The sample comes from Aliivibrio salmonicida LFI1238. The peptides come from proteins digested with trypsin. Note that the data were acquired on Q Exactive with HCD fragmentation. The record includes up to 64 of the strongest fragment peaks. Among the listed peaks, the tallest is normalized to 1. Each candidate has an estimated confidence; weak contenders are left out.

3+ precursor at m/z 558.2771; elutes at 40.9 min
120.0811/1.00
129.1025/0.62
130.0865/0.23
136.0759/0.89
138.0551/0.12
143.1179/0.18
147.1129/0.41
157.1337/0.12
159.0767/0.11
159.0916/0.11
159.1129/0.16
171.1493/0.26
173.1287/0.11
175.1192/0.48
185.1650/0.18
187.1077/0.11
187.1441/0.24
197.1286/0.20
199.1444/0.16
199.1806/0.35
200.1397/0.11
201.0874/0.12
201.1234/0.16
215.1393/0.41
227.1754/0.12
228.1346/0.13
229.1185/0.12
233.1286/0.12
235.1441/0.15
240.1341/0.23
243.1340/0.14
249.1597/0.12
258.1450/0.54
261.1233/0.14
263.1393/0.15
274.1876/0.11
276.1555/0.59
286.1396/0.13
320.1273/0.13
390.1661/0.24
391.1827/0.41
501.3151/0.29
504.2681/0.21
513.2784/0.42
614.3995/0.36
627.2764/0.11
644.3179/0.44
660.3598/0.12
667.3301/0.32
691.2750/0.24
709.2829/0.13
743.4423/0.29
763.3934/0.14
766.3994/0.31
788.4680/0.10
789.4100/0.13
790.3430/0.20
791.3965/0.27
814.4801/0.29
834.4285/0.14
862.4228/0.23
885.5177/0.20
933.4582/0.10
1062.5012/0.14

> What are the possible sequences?
- AM(+15.99)TPYEVVVYLN(+0.98)EK (prob. 0.99)

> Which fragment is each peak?
  129.1025 y1-H2O+
  130.0865 y1-NH3+
  136.0759 Imm-Y
  147.1129 y1+
  258.1450 y2-H2O+
  276.1555 y2+
  320.1273 b3+
  390.1661 PYE internal
  391.1827 y3+
  504.2681 y4+
  667.3301 y5+
  691.2750 b6-H2O+
  709.2829 b6+
  766.3994 y6+
  790.3430 b7-H2O+